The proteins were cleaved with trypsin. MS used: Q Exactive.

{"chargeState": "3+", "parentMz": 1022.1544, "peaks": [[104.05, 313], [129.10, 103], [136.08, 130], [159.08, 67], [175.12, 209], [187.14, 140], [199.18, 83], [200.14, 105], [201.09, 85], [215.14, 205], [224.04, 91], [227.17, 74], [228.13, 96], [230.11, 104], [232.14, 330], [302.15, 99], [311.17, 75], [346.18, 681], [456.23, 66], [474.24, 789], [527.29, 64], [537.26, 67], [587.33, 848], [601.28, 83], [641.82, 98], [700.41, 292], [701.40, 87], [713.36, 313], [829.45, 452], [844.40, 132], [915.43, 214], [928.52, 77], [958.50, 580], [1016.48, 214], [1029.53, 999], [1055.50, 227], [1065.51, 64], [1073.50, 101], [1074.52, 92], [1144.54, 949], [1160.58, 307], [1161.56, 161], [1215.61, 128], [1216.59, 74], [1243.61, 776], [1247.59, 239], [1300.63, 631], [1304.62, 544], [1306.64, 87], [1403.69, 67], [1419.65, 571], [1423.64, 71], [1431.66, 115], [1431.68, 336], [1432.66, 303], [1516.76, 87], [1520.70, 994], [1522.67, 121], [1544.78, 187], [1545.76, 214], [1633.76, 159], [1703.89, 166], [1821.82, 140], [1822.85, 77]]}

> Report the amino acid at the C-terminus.
It is arginine (R).

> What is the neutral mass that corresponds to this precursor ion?
Neutral mass = 3 × (m/z − 1.00728) = 3063.441 Da.

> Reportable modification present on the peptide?
None.

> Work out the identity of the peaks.
175.12 y1 +R
232.14 y2 +G
346.18 y3 +N
474.24 y4 +Q
587.33 y5 +L
700.41 y6 +I
829.45 y7 +E
958.50 y8 +E
1029.53 y9 +A
1160.58 y10 +M
1247.59 y11 +S
1304.62 y12 +G
1419.65 y13 +D
1520.70 y14 +T
527.29 b4
713.36 b6 +AD
844.40 b7 +M
915.43 b8 +A
1016.48 b9 +T
1073.50 b10 +G
537.26 b10++
1144.54 b11 +A
1243.61 b12 +V
1300.63 b13 +G
1431.66 b14 +M
456.23 y4-H2O
1055.50 b10-H2O
641.82 b13-H2O++
159.08 int. TG
187.14 int. IT-CO
199.18 int. IL-CO
201.09 int. AE
215.14 int. IT
227.17 int. IL
228.13 int. GAV
230.11 int. ATG
302.15 int. GMI
104.05 imm(M)

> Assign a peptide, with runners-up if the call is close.
IREQADMATGAVGMITDGSMAEEILQNGR - confident, 99%